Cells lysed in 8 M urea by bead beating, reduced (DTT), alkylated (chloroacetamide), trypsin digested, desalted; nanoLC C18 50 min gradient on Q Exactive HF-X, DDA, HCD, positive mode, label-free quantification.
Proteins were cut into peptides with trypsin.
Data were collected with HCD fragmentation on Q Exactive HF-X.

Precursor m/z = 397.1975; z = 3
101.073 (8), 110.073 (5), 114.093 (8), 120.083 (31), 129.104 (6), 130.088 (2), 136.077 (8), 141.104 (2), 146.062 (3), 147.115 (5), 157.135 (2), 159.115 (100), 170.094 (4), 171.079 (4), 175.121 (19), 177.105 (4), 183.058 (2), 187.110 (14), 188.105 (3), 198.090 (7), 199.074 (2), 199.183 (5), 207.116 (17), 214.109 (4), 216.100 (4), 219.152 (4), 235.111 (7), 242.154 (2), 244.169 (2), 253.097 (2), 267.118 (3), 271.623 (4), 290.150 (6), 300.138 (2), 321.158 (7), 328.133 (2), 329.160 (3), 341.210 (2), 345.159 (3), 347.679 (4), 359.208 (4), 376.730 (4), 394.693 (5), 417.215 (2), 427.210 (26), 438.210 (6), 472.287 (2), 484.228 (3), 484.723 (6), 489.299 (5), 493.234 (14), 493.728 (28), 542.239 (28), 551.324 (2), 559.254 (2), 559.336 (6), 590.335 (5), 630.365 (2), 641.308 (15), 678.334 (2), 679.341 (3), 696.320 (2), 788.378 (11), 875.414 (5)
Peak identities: a2 = 159.115, imm F = 120.083, y8-NH3++ = 493.728, y4 = 542.239, y3 = 427.210, y1 = 175.121, int SF-CO = 207.116, y5 = 641.308, y8-H2O++ = 493.234, b2 = 187.110, y6 = 788.378, imm Q = 101.073, int SF = 235.111, y5++ = 321.158, int QS-H2O = 198.090, y7++ = 438.210, y2 = 290.150, y7 = 875.414, y6++ = 394.693, imm H = 110.073, y4++ = 271.623, y3++ = 214.109, int QS = 216.100, int QS-CO = 188.105, int DH = 253.097
Call: SVQSFVDHDR
Probability: 99%
PTMs: none | Formula: C50H76N16O18 | Precursor mass error: +15.4 ppm | Explained intensity: 74% | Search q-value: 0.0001 | Order not fixed by the main ion series: S1-V2